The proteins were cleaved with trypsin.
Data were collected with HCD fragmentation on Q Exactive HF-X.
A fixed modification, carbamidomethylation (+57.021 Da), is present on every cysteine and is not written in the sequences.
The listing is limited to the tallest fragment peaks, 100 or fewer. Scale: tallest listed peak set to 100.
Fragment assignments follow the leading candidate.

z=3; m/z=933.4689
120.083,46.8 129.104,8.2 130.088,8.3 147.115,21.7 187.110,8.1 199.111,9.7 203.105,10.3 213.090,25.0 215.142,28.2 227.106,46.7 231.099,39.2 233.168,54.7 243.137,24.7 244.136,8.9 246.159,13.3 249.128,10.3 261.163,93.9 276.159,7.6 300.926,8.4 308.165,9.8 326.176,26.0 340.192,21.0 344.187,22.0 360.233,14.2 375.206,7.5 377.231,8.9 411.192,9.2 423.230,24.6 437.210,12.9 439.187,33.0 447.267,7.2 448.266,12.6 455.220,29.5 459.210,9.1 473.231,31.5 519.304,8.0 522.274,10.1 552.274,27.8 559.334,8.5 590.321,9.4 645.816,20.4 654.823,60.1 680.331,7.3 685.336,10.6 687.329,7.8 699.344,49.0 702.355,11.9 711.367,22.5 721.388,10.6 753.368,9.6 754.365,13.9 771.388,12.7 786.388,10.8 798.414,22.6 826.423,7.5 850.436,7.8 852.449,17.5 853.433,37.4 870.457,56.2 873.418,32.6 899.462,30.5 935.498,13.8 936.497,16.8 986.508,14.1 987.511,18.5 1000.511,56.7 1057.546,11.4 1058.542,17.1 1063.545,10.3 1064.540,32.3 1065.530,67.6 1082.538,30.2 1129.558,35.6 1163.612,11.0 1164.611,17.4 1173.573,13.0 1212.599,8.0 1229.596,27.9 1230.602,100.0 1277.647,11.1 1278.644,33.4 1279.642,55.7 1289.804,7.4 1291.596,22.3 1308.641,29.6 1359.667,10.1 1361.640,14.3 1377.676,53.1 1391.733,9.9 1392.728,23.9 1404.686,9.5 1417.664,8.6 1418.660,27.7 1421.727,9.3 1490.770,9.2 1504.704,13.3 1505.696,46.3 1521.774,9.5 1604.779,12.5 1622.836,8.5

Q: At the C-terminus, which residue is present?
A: Lysine, written K.

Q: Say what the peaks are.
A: 147.115 y1 +K | 276.159 y2 +E | 423.230 y3 +F | 552.274 y4 +E | 699.344 y5 +F | 798.414 y6 +V | 899.462 y7 +T | 1000.511 y8 +T | 1129.558 y9 +E | 1230.602 y10 +T | 1377.676 y11 +F | 1490.770 y12 +I | 771.388 b7 | 870.457 b8 +V | 1082.538 b10 +PD | 1308.641 b12 +PE | 654.823 b12 2+ | 1421.727 b13 +I | 711.367 b13 2+ | 129.104 y1-H2O | 130.088 y1-NH3 | 1212.599 y10-H2O | 1359.667 y11-H2O | 680.331 y11-H2O 2+ | 754.365 b7-NH3 | 852.449 b8-H2O | 853.433 b8-NH3 | 1064.540 b10-H2O | 645.816 b12-H2O 2+ | 1404.686 b13-NH3 | 702.355 b13-H2O 2+ | 826.423 b15-H2O 2+ | 199.111 internal PE-CO | 203.105 internal TT | 213.090 internal PD | 227.106 internal PE | 231.099 internal TE | 233.168 internal IF-CO | 249.128 internal FT | 261.163 internal IF | 340.192 internal PEI | 439.187 internal PDPE | 455.220 internal DPEI | 120.083 F immonium

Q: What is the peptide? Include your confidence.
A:
* QGTTVHFVPDPEIFTETTVFEFEK	almost certain
Probably mixed in: EITEIDVENVMAAAMVK (2+), giving 243.137 b2 | 344.187 b3 | 448.266 y4 | 473.231 b4 | 519.304 y5 | 721.388 y7 | 1063.545 y10 | 1277.647 y12